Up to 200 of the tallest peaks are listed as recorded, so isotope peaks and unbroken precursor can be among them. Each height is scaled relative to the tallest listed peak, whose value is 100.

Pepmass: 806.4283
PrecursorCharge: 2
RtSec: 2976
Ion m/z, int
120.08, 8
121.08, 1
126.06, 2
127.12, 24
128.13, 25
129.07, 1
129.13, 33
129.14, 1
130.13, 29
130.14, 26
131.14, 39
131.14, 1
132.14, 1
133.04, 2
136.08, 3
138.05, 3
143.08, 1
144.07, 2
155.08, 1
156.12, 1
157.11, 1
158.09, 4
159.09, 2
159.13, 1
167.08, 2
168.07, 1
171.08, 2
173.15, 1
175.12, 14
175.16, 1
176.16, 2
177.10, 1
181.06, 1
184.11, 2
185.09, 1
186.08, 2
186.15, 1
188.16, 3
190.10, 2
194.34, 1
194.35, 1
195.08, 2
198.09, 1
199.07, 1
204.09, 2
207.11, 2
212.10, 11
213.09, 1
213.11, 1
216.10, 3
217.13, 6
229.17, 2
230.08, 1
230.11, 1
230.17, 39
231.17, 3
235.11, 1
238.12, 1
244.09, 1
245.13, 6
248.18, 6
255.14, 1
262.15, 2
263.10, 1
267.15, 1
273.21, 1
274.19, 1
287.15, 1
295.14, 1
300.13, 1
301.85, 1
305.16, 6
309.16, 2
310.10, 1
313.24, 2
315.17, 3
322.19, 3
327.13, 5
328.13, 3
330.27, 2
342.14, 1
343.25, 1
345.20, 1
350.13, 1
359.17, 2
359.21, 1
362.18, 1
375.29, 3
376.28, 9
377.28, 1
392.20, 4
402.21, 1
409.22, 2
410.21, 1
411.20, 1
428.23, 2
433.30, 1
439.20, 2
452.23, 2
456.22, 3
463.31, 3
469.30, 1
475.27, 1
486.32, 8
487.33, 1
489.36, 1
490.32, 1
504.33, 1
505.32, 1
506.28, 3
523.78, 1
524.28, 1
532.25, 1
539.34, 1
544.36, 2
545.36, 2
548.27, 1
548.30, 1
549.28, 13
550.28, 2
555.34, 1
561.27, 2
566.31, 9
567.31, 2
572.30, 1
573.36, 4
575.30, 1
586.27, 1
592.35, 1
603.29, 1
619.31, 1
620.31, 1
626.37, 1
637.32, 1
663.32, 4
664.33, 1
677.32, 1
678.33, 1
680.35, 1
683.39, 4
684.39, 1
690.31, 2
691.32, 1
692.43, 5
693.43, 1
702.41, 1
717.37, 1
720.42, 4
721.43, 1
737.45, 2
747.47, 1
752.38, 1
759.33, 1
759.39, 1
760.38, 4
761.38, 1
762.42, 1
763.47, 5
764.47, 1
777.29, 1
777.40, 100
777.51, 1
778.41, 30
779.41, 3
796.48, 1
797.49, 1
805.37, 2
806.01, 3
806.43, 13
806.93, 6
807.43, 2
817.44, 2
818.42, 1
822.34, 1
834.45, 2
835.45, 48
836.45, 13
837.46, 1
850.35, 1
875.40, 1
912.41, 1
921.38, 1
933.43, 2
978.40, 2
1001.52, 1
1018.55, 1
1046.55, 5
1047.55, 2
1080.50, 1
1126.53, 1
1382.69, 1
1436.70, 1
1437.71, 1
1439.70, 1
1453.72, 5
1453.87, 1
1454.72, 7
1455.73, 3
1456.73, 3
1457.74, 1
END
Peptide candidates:
* (+229.16)-KQSFDPNPFFR: fairly high
* K(+229.16)QSFDPNPFFR: very low
Same sequence; the site is what is uncertain.
Modified residues: a TMT 6/10/11-plex tag on the N-terminus
Chemical formula: C73[13C]4H111N18[15N]O19
Monoisotopic mass: 1610.8408 Da
Protein match: Hemocyanin type 2 (A0A7R6MNQ8)
Location: 1344-1354
Marked peaks (top candidate): 120.08 -> Imm-F, 121.08 -> Imm-F+i, 127.12 -> reporter ion, 128.13 -> reporter ion, 129.13 -> reporter ion, 129.14 -> reporter ion, 130.13 -> reporter ion, 130.14 -> reporter ion, 131.14 -> reporter ion, 131.14 -> reporter ion, 132.14 -> reporter ion+i, 157.11 -> y1-H2O, 158.09 -> y1-NH3, 175.12 -> y1, 184.11 -> internal-PN-CO, 185.09 -> internal-DP-CO, 198.09 -> internal-QS-H2O, 207.11 -> internal-SF-CO, 212.10 -> internal-PN, 213.09 -> internal-DP, 213.11 -> internal-PN+i, 216.10 -> internal-QS, 217.13 -> internal-PF-CO, 230.17 -> cleaved tag, 231.17 -> cleaved tag+i, 235.11 -> internal-SF, 245.13 -> internal-PF, 263.10 -> internal-FD, 267.15 -> internal-FF-CO, 295.14 -> internal-FF, 305.16 -> y2-NH3, 309.16 -> internal-PNP, 322.19 -> y2, 327.13 -> internal-DPN, 330.27 -> a1, 350.13 -> internal-SFD, 359.17 -> internal-NPF, 392.20 -> internal-PFF, 409.22 -> b5-H2O^2, 452.23 -> y3-NH3, 456.22 -> internal-PNPF, 469.30 -> b2-NH3, 486.32 -> b2, 487.33 -> b2+i, 523.78 -> b7^2, 524.28 -> b7^2+i, 545.36 -> a3, 548.30 -> y4-H2O, 549.28 -> y4-NH3, 550.28 -> y4-NH3+i, 555.34 -> b3-H2O, 566.31 -> y4, 567.31 -> y4+i, 572.30 -> b8^2, 573.36 -> b3, 603.29 -> internal-PNPFF, 637.32 -> b9-NH3^2, 663.32 -> y5-NH3, 664.33 -> y5-NH3+i, 680.35 -> y5, 692.43 -> a4, 693.43 -> a4+i, 702.41 -> b4-H2O, 720.42 -> b4, 721.43 -> b4+i, 760.38 -> y6-NH3, 761.38 -> y6-NH3+i, 777.40 -> y6, 778.41 -> y6+i, 779.41 -> y6+2i, 817.44 -> b5-H2O, 818.42 -> b5-NH3, 835.45 -> b5, 836.45 -> b5+i, 837.46 -> b5+2i, 875.40 -> y7-NH3, 1018.55 -> a7, 1046.55 -> b7, 1047.55 -> b7+i, 1126.53 -> y9

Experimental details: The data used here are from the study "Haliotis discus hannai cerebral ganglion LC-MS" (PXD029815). The material is from Haliotis discus hannai. Sample details: run type: fraction series; material: cerebral ganglion; time of day: 00:00 (group D) and 12:00 (group L) mixed in TMT set. Peptides were generated by digestion with trypsin. Fragment spectra were generated by HCD and measured on LTQ FT.